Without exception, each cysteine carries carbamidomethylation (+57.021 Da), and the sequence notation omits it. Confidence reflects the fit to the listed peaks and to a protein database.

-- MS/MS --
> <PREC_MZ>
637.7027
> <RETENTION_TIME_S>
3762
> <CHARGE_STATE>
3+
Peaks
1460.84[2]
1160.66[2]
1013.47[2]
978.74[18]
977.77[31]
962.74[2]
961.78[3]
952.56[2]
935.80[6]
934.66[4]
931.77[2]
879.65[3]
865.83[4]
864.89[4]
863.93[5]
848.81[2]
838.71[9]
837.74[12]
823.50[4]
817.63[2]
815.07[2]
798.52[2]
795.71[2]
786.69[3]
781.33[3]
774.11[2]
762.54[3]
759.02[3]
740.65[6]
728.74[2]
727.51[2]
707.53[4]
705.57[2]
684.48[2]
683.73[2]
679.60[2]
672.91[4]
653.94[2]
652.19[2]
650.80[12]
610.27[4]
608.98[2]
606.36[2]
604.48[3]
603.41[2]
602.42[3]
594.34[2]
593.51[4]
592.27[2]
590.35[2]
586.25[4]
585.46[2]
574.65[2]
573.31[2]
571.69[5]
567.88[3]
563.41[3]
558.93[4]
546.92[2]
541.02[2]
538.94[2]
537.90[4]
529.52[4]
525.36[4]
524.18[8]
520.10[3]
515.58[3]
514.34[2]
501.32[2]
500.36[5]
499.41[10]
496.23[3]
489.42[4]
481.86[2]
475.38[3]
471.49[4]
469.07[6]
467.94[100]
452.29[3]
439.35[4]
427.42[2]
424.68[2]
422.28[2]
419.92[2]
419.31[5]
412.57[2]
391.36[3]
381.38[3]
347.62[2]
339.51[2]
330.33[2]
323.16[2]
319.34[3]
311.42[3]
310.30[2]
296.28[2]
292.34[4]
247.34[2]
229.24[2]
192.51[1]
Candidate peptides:
#1 LWHVSLQIPPGAIPAGVR - high, 90%
Cleavages seen: 6 of 17
Order not fixed by the main ion series: L1-I8, P14-R18
Explained peaks: 467.94 y(10)^2, 499.41 y(5), 650.80 b(12)^2, 683.73 y(7), 740.65 y(8), 837.74 y(9), 934.66 y(10), 977.77 b(8), 978.74 b(8) isotope

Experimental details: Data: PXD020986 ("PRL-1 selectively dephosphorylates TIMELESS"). Sampled organism(s): Drosophila melanogaster. Sample details: strain: S2; material: cells, immunoprecipitated gel band. Digestion: trypsin. Note that the data were acquired on LTQ Orbitrap Elite with CID fragmentation. Fragment tolerance: 0.5 m/z.